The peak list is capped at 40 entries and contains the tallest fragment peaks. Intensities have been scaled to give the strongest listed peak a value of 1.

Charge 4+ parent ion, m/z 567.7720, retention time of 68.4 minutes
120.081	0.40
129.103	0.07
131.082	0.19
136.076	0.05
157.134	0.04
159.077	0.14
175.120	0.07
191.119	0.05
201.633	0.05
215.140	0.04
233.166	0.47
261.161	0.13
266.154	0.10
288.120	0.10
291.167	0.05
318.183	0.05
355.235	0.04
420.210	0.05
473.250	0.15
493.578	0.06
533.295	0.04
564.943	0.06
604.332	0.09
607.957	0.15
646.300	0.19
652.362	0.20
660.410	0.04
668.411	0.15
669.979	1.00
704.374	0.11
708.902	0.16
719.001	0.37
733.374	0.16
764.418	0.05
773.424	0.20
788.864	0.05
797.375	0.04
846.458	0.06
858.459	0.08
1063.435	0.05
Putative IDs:
* LFADEVDFDRDWLDEARR 99%
Formula: C100H146N28O33; Calculated mass: 2267.0607 Da; Matched intensity: 59%; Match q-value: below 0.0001; Precursor neutral mass: 2267.059 Da
Assignments: 175.120 is y1, 201.633 is y3++, 266.154 is y4++, 473.250 is y7++, 493.578 is y11+++, 797.375 is y12++, 564.943 is y13+++, 607.957 is y14+++, 646.300 is y15+++, 669.979 is y16+++, 719.001 is y17+++, 261.161 is b2, 788.864 is y12-NH3++, 233.166 is a2, 120.081 is F immonium
Probably co-isolated: SAEITDKLIEAIESGK (3+), giving 159.077 is b2, 288.120 is b3, 291.167 is y3, 420.210 is y4, 533.295 is y5, 604.332 is y6, 733.374 is y7, 846.458 is y8, 858.459 is b8

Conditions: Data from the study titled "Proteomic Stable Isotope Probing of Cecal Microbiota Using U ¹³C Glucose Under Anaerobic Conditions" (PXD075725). Conditions of this sample: organism: mouse cecal microbiota; treatment: 100% U-13C glucose labelling; medium: deoxygenated M9 medium with 0.3 g/L sodium thioglycolate; setting: anaerobic incubation. Proteolysis was carried out with trypsin. Run on Orbitrap Fusion Lumos, fragmented with HCD.